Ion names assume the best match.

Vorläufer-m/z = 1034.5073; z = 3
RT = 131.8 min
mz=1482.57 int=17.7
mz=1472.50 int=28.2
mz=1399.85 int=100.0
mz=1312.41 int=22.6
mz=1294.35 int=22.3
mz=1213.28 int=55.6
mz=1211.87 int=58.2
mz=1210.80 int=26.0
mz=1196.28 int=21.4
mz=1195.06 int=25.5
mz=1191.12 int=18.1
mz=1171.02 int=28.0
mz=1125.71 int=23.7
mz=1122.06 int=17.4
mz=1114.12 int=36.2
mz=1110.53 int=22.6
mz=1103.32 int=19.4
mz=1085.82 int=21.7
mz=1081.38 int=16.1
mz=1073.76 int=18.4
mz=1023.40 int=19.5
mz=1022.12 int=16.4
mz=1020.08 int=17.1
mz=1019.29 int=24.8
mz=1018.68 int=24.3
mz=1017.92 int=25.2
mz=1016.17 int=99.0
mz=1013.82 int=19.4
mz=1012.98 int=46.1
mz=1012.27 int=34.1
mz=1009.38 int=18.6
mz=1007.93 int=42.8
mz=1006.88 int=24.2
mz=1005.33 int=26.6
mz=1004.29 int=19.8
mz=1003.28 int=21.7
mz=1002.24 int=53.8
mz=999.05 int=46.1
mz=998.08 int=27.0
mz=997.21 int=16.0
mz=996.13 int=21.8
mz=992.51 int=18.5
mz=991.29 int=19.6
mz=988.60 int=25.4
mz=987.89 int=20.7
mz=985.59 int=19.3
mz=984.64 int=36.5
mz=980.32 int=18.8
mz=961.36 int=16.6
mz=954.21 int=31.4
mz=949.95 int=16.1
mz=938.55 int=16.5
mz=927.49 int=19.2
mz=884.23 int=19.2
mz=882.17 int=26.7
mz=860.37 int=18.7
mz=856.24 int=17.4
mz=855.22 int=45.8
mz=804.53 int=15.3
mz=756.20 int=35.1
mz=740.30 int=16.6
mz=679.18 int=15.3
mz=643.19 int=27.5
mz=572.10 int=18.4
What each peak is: 679.18 -> y5 | 954.21 -> y7 +C(cam)D | 1482.57 -> y10 +GNK(tmt) | 1017.92 -> y15²⁺ | 1110.53 -> y17²⁺ +NA | 882.17 -> b5 | 996.13 -> b6 +N | 1211.87 -> b17²⁺ | 1399.85 -> b20²⁺ +MED | 1294.35 -> b9 or y8-NH3 | 997.21 -> b6 isotope
Call: (tmt)-TYSWDNAQVILVGNK(tmt)C(cam)DMEDER - 70%; (tmt)-TYSWDNAQVLLVGNK(tmt)C(cam)DMEDER - 15%

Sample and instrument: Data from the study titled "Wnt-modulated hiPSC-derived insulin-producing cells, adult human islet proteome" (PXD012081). The sample analysed here came from Homo sapiens. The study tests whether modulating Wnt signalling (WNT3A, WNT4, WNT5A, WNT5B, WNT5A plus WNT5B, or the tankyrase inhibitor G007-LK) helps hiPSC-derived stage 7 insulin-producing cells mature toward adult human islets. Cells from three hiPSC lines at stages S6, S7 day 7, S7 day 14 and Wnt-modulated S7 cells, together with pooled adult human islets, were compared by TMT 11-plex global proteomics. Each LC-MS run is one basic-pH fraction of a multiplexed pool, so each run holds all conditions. The sample: run type: fraction series; material: hiPSC-derived pancreatic endocrine cells and adult pancreatic islets (mixed in TMT pool); extract: basic pH reversed-phase peptide fraction. Digestion enzyme: trypsin. Peptides were fragmented with CID and the spectra were recorded on Orbitrap Fusion. Low-resolution MS/MS; allow 0.5 m/z on fragment masses.